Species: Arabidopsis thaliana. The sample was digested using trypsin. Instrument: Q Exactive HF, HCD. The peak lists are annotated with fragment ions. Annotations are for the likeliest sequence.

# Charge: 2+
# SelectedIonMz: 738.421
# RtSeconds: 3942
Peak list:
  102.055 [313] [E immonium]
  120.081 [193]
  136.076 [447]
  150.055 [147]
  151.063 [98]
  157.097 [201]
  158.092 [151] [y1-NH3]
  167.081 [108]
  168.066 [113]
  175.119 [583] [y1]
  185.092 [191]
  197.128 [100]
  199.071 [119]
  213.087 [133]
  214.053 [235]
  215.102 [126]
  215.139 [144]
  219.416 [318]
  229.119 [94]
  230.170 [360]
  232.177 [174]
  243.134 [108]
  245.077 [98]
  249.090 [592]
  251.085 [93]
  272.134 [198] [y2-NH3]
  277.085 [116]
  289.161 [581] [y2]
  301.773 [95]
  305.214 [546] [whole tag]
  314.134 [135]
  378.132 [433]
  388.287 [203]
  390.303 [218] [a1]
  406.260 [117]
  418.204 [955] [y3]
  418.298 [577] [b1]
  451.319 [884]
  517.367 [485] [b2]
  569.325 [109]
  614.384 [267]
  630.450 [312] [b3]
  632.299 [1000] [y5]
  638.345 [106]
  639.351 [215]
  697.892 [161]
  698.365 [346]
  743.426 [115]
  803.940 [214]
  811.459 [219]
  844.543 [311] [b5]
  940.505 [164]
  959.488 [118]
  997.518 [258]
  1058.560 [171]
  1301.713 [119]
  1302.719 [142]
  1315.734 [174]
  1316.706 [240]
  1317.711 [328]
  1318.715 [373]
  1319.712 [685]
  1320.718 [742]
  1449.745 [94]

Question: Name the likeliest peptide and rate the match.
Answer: [TMTpro]-IVIVDVDENR
Match probability: 0.99

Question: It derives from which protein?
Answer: Sorbitol dehydrogenase (SDH, Q9FJ95), residues 209 to 218.

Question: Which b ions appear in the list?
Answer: b1, b2, b3 and b5.

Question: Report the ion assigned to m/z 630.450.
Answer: At m/z 630.450 the ion is b3, which denotes the first 3 residues (IVI), charge 1+.